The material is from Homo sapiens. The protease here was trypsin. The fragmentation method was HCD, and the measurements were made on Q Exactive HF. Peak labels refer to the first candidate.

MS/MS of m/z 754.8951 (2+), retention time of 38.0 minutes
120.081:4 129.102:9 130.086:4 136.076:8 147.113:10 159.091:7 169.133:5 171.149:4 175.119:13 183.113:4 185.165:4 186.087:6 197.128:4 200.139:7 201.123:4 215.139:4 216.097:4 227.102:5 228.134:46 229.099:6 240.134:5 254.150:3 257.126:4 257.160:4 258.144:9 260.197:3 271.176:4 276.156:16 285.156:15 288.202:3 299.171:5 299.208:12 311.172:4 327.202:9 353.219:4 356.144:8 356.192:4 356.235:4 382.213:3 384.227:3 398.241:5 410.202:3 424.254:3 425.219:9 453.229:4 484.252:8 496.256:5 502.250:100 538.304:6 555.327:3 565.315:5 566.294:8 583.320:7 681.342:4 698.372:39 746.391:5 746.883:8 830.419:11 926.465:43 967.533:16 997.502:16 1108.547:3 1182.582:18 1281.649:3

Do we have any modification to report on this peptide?
Negative.

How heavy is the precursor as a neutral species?
1507.776 Da, i.e. (m/z − 1.00728) × 2.

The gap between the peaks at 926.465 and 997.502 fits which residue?
A residue mass of 71.037, that of alanine (A), matches the observed gap of 71.037.

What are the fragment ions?
147.113 → y1
276.156 → y2
502.250 → y4
698.372 → y6
926.465 → y8
997.502 → y9
1182.582 → y11
1281.649 → y12
228.134 → b3
327.202 → b4
384.227 → b5
583.320 → b7
129.102 → y1-H2O
130.086 → y1-NH3
258.144 → y2-H2O
681.342 → y6-NH3
565.315 → b7-H2O
566.294 → b7-NH3
200.139 → a3
299.208 → a4
555.327 → a7
169.133 → internal-PV-CO
186.087 → internal-GQ
197.128 → internal-PV
227.102 → internal-PE
229.099 → internal-PM
257.126 → internal-GQA
285.156 → internal-VGQ
356.144 → internal-PEE
356.192 → internal-VGQA
398.241 → internal-LVGQ
425.219 → internal-PMPV

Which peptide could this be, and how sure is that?
GGLVGQAPMPVPEEK
Match confidence: secure

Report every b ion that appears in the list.
b3, b4, b5 and b7.

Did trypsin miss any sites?
None were missed.